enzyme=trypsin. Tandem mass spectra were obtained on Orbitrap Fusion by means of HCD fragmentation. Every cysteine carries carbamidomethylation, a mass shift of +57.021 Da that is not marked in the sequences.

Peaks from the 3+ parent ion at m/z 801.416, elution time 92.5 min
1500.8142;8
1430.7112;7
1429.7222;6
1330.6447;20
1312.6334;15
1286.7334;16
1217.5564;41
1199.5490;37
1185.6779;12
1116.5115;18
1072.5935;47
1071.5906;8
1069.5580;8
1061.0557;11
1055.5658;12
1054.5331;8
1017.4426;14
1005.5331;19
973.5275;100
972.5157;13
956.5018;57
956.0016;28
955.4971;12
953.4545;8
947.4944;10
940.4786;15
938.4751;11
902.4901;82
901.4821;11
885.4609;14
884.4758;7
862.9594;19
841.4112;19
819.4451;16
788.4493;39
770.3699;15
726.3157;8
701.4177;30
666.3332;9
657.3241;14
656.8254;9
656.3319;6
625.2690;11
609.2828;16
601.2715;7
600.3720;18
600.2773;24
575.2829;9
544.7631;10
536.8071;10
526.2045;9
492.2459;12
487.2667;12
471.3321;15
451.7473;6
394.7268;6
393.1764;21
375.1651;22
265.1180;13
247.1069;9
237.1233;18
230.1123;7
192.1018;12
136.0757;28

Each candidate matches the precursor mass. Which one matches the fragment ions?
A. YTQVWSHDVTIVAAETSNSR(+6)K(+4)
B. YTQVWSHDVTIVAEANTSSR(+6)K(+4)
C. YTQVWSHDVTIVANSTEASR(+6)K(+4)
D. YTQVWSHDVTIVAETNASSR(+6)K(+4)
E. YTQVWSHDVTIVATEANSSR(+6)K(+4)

Selected: C, YTQVWSHDVTIVANSTEASR(+6)K(+4). For the b and y ions, the match counts are 23 for A, 23 for B, 28 for C, 23 for D and 23 for E.

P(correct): 0.99
Ion assignments:
471.3321,y4
600.3720,y5
701.4177,y6
788.4493,y7
394.7268,y7^2+
902.4901,y8
451.7473,y8^2+
973.5275,y9
487.2667,y9^2+
1072.5935,y10
536.8071,y10^2+
1185.6779,y11
1286.7334,y12
1500.8142,y14
819.4451,y15^2+
862.9594,y16^2+
956.0016,y17^2+
1005.5331,y18^2+
1069.5580,y19^2+
265.1180,b2
393.1764,b3
492.2459,b4
1017.4426,b8
1116.5115,b9
1217.5564,b10
609.2828,b10^2+
1330.6447,b11
1429.7222,b12
884.4758,y8-H2O
885.4609,y8-NH3
956.5018,y9-NH3
1055.5658,y10-NH3
947.4944,y17-NH3^2+
1061.0557,y19-NH3^2+
247.1069,b2-H2O
375.1651,b3-H2O
1199.5490,b10-H2O
600.2773,b10-H2O^2+
1312.6334,b11-H2O
656.8254,b11-H2O^2+
237.1233,a2
230.1123,int TQ
526.2045,int WSHD
136.0757,immonium Y
657.3241,b11-H2O^2+ isotope